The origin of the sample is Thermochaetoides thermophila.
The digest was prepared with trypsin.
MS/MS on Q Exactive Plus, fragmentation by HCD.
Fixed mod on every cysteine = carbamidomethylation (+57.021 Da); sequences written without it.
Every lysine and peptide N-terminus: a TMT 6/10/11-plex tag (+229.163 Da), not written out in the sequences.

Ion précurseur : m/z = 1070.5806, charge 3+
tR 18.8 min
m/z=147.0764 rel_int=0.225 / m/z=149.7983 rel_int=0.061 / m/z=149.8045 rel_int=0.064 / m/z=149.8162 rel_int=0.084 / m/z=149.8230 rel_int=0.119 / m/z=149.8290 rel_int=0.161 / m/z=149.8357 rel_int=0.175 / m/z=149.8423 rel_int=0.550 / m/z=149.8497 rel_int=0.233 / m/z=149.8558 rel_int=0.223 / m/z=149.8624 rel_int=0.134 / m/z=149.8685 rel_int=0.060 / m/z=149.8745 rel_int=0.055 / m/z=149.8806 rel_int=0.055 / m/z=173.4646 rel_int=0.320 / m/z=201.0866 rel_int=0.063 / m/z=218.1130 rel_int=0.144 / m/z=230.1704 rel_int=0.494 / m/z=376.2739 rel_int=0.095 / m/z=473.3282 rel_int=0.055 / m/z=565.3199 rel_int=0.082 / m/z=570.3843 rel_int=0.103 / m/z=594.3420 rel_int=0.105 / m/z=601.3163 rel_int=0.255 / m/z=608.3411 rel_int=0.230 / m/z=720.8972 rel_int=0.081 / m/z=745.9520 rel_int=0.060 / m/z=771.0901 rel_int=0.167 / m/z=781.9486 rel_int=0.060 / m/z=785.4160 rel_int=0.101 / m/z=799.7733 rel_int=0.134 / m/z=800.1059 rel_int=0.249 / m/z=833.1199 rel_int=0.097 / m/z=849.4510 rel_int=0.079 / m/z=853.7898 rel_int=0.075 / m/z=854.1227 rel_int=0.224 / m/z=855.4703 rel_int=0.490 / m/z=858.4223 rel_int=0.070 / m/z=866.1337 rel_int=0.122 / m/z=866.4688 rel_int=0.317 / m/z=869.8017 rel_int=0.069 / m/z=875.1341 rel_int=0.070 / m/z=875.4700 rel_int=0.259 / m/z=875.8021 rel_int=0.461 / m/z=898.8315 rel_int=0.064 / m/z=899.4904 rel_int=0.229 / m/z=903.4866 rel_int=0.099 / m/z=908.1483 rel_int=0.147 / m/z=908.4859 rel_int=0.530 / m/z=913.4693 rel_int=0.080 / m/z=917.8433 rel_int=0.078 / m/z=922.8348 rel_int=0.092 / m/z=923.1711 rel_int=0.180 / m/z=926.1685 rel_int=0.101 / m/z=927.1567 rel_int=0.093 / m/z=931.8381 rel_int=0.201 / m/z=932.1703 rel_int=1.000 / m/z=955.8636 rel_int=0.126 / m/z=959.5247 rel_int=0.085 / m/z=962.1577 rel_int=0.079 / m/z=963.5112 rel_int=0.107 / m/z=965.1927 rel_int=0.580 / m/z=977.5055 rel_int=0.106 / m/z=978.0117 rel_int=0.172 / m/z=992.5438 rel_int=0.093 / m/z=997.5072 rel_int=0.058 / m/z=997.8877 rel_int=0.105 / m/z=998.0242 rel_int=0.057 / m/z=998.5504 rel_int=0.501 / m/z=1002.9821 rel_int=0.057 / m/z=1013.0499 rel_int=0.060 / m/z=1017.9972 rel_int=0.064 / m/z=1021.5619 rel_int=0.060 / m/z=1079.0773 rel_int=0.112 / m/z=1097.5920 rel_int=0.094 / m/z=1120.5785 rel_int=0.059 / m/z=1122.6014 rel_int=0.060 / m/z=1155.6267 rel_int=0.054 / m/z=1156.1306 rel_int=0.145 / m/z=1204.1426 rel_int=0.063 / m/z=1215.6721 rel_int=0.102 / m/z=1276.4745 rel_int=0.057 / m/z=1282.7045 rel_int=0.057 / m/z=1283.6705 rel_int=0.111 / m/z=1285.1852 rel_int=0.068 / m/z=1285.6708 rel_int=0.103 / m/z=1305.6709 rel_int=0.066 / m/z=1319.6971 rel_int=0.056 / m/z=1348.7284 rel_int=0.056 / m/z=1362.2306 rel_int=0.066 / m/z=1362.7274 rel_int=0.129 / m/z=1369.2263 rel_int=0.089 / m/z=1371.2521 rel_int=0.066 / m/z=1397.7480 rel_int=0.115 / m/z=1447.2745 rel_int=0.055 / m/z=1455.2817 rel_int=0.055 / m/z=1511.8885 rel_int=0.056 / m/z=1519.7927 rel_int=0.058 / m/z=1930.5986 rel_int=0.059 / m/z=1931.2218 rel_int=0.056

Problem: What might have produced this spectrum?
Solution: QQDEQKPQEQQQKPSEVAVVAQ (prob. 99%)

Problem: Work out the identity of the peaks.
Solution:
| m/z | ion |
|---|---|
| 147.0764 | y1 |
| 201.0866 | y2-NH3 |
| 218.1130 | y2 |
| 230.1704 | whole tag |
| 601.3163 | b3 |
| 608.3411 | b6^2 |
| 720.8972 | b8^2 |
| 785.4160 | b9^2 |
| 849.4510 | b10^2 |
| 858.4223 | b5 |
| 899.4904 | y9 |
| 913.4693 | b11^2 |
| 977.5055 | b12^2 |
| 978.0117 | b12^2 M+1 |
| 998.0242 | y16^2 |
| 1156.1306 | b13^2 |
| 1215.6721 | b6 |
| 1362.2306 | b17^2 |
| 1362.7274 | y20^2 |
| 1397.7480 | b18^2 |
| 1447.2745 | b19^2 |

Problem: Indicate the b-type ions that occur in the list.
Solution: b3, b5, b6, b8, b9, b10, b11, b12, b13, b17, b18 and b19.